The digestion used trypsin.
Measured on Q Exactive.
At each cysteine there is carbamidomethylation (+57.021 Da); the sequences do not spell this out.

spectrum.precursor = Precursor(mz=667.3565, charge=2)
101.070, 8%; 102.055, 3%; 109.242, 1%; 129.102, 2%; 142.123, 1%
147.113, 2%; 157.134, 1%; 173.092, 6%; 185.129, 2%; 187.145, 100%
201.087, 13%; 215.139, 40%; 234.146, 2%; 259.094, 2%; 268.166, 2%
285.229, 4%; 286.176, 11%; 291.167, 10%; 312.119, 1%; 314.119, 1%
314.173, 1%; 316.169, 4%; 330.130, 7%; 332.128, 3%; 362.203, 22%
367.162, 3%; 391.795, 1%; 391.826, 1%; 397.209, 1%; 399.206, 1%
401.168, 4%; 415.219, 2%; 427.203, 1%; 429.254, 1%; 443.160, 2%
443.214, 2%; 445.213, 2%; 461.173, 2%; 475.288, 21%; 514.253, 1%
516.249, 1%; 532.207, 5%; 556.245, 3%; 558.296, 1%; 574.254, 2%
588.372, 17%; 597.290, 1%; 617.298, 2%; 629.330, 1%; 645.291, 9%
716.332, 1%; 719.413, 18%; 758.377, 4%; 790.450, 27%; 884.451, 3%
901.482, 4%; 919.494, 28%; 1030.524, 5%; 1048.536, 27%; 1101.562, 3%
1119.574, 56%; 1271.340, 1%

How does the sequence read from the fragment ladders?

Precursor: m/z 667.3565; charge: 2+; neutral mass: 1332.698 Da.

y-ion ladder, read starting at the C-terminus, from H2O plus a proton (19.018):
y1 147.113: +128.095 = K
y2 234.146: +87.033 = S
y3 291.167: +57.021 = G
y4 362.203: +71.036 = A
y5 475.288: +113.085 = L/I
y6 588.372: +113.084 = L/I
y7 719.413: +131.041 = M
y8 790.450: +71.037 = A
y9 919.494: +129.044 = E
y10 1048.536: +129.042 = E
y11 1119.574: +71.038 = A
MH+ exceeds the last y ion by 214.13, corresponding to possibly L/I + T

Reading the b ions from the N-terminus, with a proton (1.007) as the start:
b2 215.139: +214.132 = possibly L/I + T
b3 286.176: +71.037 = A
b4 415.219: +129.043 = E

Together the steps give [214.132 Da]AEEAMLLAGSK, with each open stretch written as its mass. Each L may be isoleucine.

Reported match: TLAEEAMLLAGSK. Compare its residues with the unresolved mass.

214.132: TL, 214.132 by calculation
Total: 1332.696 Da calculated, 1332.698 Da from the precursor.

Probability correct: 0.99
Peak assignments:
147.113	y1 +K
234.146	y2 +S
291.167	y3 +G
362.203	y4 +A
475.288	y5 +L
588.372	y6 +L
719.413	y7 +M
790.450	y8 +A
919.494	y9 +E
1048.536	y10 +E
1119.574	y11 +A
215.139	b2 +TL
286.176	b3 +A
415.219	b4 +E
129.102	y1-H2O
901.482	y9-H2O
1030.524	y10-H2O
1101.562	y11-H2O
268.166	b3-H2O
397.209	b4-H2O
597.290	b6-H2O
187.145	a2
157.134	internal LA-CO
173.092	internal AE-CO
185.129	internal LA
201.087	internal AE
259.094	internal EE
312.119	internal AEE-H2O
314.119	internal EAM-H2O
314.173	internal LAE
316.169	internal AML
330.130	internal AEE
332.128	internal EAM
401.168	internal AEEA
429.254	internal AMLL
443.214	internal LAEE
445.213	internal EAML
461.173	internal EEAM
102.055	imm E